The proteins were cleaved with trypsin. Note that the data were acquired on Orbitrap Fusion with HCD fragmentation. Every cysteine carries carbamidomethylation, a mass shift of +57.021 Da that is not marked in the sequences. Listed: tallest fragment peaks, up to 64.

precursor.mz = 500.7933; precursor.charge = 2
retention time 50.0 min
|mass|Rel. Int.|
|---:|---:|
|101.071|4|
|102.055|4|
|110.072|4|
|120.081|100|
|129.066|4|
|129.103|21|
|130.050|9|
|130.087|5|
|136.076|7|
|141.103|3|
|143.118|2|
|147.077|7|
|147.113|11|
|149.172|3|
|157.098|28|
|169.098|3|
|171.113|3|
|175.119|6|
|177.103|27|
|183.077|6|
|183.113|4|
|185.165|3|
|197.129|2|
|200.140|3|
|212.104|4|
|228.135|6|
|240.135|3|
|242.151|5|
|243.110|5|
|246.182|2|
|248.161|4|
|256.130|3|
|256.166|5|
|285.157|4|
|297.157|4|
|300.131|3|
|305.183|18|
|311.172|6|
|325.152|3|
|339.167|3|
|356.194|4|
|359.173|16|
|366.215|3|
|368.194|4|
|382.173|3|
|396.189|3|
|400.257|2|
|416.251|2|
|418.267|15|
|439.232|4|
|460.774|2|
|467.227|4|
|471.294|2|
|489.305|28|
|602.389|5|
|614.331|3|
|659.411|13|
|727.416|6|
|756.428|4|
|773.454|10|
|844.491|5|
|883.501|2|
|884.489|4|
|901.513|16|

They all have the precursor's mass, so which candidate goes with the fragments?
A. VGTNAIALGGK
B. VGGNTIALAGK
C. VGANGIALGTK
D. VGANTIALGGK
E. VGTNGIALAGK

C, namely VGANGIALGTK.

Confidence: high
Fragment matches: 147.113 = y1, 248.161 = y2, 305.183 = y3, 418.267 = y4, 489.305 = y5, 602.389 = y6, 659.411 = y7, 773.454 = y8, 844.491 = y9, 901.513 = y10, 157.098 = b2, 228.135 = b3, 130.087 = y1-17, 400.257 = y4-18, 471.294 = y5-18, 756.428 = y8-17, 883.501 = y10-18, 884.489 = y10-17, 325.152 = b4-17, 382.173 = b5-17, 129.103 = a2, 200.140 = a3, 101.071 = int GA-28, 129.066 = int GA, 143.118 = int GI-28, 171.113 = int GI, 242.151 = int GIA, 243.110 = int GAN, 285.157 = int NGI, 300.131 = int GANG, 356.194 = int ANGI